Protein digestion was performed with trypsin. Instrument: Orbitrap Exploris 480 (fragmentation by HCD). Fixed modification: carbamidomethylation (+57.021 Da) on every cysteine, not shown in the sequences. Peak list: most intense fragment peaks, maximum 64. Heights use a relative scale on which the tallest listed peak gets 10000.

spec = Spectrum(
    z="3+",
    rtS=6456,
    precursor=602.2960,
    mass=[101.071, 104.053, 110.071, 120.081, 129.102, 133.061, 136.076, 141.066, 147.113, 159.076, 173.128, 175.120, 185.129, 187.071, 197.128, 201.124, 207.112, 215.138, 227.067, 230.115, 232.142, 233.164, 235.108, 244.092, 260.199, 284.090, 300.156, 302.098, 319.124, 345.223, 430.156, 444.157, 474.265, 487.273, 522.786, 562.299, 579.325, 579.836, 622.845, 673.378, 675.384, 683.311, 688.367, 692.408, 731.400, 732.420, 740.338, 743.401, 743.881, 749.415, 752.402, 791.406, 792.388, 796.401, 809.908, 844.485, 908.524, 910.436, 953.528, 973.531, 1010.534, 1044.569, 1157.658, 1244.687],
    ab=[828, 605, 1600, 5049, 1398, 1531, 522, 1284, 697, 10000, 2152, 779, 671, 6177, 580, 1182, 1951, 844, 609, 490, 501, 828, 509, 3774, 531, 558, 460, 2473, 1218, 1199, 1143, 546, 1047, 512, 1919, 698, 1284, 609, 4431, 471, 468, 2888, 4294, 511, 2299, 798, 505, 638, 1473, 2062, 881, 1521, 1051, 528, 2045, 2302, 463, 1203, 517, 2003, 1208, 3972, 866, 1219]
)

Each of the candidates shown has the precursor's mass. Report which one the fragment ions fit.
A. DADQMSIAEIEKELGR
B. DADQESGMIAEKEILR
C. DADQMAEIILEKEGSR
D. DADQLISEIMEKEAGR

Which one? A, DADQMSIAEIEKELGR. Matched b and y ions per candidate: 20 for A, 7 for B, 9 for C and 8 for D.

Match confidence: firm
Identified fragments: y1+ = 175.120, y2+ = 232.142, y3+ = 345.223, y4+ = 474.265, y6+ = 731.400, y7+ = 844.485, y8+ = 973.531, y8++ = 487.273, y9+ = 1044.569, y9++ = 522.786, y10+ = 1157.658, y10++ = 579.325, y11+ = 1244.687, y11++ = 622.845, y12++ = 688.367, y13++ = 752.402, y14++ = 809.908, b2+ = 187.071, b3+ = 302.098, b4+ = 430.156, y13-H2O++ = 743.401, y13-NH3++ = 743.881, b3-H2O+ = 284.090, a2+ = 159.076, int(SI-CO) = 173.128, int(IA) = 185.129, int(SI) = 201.124, int(DQ) = 244.092, int(ELG) = 300.156, Q immonium = 101.071, M immonium = 104.053